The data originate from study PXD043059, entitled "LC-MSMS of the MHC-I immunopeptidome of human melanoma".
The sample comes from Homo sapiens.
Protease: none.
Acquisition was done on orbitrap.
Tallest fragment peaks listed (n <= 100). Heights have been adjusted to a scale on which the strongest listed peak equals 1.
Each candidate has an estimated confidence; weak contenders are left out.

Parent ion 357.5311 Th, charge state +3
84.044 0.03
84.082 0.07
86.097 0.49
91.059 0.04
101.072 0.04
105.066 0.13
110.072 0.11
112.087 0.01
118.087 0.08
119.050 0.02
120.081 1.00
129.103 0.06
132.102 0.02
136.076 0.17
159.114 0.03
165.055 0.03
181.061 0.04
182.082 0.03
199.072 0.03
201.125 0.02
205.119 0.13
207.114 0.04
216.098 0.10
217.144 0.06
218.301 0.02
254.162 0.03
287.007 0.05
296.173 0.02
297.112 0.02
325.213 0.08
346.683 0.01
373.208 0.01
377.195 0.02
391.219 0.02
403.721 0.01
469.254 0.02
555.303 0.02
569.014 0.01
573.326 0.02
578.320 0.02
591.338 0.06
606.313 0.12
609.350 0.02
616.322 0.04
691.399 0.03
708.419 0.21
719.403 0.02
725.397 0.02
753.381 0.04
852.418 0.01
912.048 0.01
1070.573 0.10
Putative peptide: FSQPRHISV (prob. 98%)
Mods: none
Chemical formula: C48H75N15O13
Calculated monoisotopic mass: 1069.5669 Da
Error: +4.3 ppm
Intensity explained: 68%
Cleavages seen: 5 of 8
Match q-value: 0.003
From protein: Beta-1,4-galactosyltransferase 1 (B4GALT1, P15291)
Protein positions: 263-271
Taxon: Homo sapiens
Neutral mass: 1069.571 Da
Fragment assignments:
* 118.087 = y1
* 205.119 = y2
* 708.419 = y6
* 616.322 = b5
* 753.381 = b6
* 377.195 = b6^2
* 207.114 = a2
* 1070.573 = precursor
* 201.125 = internal-IS
* 216.098 = internal-SQ
* 254.162 = internal-PR
* 391.219 = internal-PRH
* 469.254 = internal-SQPR
* 591.338 = internal-PRHIS
* 84.044 = immonium Q-NH3
* 86.097 = immonium L/I
* 101.072 = immonium Q
* 110.072 = immonium H
* 112.087 = immonium R-NH3
* 120.081 = immonium F